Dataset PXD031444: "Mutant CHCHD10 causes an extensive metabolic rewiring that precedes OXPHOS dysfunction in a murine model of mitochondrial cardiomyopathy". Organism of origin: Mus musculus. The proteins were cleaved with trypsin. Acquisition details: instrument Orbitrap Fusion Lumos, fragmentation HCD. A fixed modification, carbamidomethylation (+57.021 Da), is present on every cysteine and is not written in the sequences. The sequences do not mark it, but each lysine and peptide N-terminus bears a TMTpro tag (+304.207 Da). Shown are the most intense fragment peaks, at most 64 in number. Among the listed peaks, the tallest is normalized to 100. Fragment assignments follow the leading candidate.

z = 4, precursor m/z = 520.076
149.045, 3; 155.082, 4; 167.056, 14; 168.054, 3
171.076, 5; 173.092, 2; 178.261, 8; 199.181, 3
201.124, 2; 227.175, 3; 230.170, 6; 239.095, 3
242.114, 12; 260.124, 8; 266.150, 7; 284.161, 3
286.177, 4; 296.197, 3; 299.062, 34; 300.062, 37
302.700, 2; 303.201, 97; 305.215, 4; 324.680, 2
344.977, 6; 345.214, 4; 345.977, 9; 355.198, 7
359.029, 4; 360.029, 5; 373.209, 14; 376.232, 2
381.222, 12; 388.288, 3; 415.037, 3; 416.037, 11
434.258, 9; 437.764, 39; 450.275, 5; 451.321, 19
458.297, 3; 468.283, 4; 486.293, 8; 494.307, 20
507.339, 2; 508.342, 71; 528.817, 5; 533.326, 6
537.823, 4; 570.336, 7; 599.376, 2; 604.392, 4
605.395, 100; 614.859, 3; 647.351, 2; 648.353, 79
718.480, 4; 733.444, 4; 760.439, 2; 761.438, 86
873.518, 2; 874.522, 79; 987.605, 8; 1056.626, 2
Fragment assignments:
m/z 451.32: y1 +K
m/z 508.34: y2 +G
m/z 605.40: y3 +P
m/z 303.20: y3^2
m/z 718.48: y4 +I
m/z 434.26: b1 +E
m/z 533.33: b2 +V
m/z 648.35: b3 +D
m/z 761.44: b4 +I
m/z 874.52: b5 +L
m/z 987.61: b6 +I
m/z 1056.63: b7-H2O
m/z 733.44: a4
m/z 155.08: int. PG
m/z 173.09: int. TA
m/z 199.18: int. IL-CO
m/z 201.12: int. IS
m/z 227.18: int. IL
m/z 242.11: int. STA-H2O
m/z 260.12: int. STA
m/z 286.18: int. TAL
m/z 373.21: int. ISTA
m/z 305.22: whole tag
Rank 1: EVDILISTALIPGK, high
Modified residues: only the fixed ones | Matched intensity: 67% | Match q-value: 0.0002 | Protein: NAD(P) transhydrogenase, mitochondrial (Nnt, Q61941) | Location: 310-323